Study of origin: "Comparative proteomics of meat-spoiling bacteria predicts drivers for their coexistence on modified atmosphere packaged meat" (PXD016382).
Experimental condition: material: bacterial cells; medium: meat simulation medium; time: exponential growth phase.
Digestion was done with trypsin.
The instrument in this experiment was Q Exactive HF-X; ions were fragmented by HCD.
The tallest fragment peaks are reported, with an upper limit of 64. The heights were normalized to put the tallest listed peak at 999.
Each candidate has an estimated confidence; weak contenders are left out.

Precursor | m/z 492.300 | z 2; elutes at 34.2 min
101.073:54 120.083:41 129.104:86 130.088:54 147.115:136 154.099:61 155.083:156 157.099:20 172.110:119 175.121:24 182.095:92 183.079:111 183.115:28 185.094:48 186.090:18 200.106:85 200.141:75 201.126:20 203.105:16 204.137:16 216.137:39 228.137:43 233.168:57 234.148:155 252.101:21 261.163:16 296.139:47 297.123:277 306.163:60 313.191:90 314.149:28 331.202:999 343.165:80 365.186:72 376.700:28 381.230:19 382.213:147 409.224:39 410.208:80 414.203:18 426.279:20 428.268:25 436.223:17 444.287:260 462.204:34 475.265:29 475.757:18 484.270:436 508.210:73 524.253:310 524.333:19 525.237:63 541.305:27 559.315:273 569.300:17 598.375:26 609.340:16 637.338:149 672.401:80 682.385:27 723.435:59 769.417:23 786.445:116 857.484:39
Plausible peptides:
* FIAQHIVR: weak
Observed mass: 982.585 Da
What each peak is: 120.083 -> immonium F; 175.121 -> y1; 233.168 -> a2; 261.163 -> b2; 524.333 -> y4; 723.435 -> y6